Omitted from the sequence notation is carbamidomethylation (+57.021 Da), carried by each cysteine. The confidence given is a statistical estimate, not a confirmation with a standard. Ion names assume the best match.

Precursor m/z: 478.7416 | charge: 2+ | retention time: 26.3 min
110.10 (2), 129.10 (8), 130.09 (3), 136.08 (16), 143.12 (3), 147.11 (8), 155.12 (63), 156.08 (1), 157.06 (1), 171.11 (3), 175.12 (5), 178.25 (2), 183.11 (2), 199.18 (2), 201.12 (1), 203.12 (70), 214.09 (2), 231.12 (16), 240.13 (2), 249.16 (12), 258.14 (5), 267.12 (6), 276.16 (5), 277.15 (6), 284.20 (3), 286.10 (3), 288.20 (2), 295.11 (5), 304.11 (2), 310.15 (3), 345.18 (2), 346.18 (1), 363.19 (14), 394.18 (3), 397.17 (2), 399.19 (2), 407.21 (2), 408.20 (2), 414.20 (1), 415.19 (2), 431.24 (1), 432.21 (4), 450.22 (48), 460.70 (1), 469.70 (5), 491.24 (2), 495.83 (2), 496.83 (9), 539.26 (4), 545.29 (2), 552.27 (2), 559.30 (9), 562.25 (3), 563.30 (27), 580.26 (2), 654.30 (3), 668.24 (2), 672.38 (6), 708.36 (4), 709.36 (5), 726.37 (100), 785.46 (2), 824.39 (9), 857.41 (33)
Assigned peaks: y1 +K (147.11) | y2 +E (276.16) | y3 +S (363.19) | y4 +S (450.22) | y5 +I (563.30) | y6 +Y (726.37) | y7 +M (857.41) | b2 +VM (231.12) | b3 +Y (394.18) | y1-H2O (129.10) | y1-NH3 (130.09) | y2-H2O (258.14) | y3-H2O (345.18) | y4-H2O (432.21) | y5-H2O (545.29) | y6-H2O (708.36) | a2 (203.12) | int(IS-H2O) (183.11) | int(IS) (201.12) | int(YI-CO) (249.16) | int(MY-CO) (267.12) | int(YI) (277.15) | int(SSE-H2O) (286.10) | int(MY) (295.11) | int(SSE) (304.11) | int(MYI) (408.20) | immonium Y (136.08)
First choice: VMYISSEK - almost certain
Mods: none
Elemental formula: C42H69N9O14S
Theoretical neutral mass: 955.4685 Da
Precursor mass error: +0.2 ppm
Explained intensity: 70%
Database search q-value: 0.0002
Residues whose order the peaks leave open: none
Apparently also in the isolation window: AVILGAGGAAR (2+), giving b2 (171.11) | y1 (175.12) | b3 (284.20) | y5 (431.24) | y7 (559.30) | y8 (672.38) | y9 (785.46)

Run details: Sample source (organism): Moorella thermoacetica ATCC 39073. Sample details: strain: ATCC 39073. The proteins underwent trypsin digestion. The measurements used Orbitrap Fusion Lumos as the mass spectrometer and HCD for fragmentation.